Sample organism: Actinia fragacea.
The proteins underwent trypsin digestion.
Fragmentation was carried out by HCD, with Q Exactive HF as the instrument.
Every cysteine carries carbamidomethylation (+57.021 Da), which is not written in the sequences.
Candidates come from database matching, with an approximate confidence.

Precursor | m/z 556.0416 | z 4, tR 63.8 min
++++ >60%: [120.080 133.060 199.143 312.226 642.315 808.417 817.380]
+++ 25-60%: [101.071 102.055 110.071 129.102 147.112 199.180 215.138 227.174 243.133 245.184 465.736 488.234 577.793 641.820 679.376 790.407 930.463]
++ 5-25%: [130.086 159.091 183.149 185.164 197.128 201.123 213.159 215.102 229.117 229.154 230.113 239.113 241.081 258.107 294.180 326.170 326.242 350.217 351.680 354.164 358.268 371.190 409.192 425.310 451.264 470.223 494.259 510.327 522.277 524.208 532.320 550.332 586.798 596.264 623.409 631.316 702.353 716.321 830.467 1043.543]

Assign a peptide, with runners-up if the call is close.
IVHTVEEIQELLDAHEAFK (confidence 99%)

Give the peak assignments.
immonium Q at 101.071; immonium E at 102.055; immonium H at 110.071; immonium F at 120.080; y1-H2O at 129.102; y1-NH3 at 130.086; y1 at 147.112; a2 at 185.164; LL-CO internal at 199.180; TV internal at 201.123; b2 at 213.159; EI-CO internal at 215.138; LL internal at 227.174; VE internal at 229.117; QE-CO internal at 230.113; HT internal at 239.113; EI internal at 243.133; QE internal at 258.107; y2 at 294.180; b3 at 350.217; y6²⁺ at 351.680; EIQ internal at 371.190; y7²⁺ at 409.192; b4 at 451.264; y8²⁺ at 465.736; y4 at 494.259; y9²⁺ at 522.277; b5-H2O at 532.320; b5 at 550.332; y10-H2O²⁺ at 577.793; y10²⁺ at 586.798; y5 at 631.316; y11-H2O²⁺ at 641.820; y11-NH3²⁺ at 642.315; b6 at 679.376; y6 at 702.353; b7-H2O at 790.407; b7 at 808.417; y7 at 817.380; y8 at 930.463; y9 at 1043.543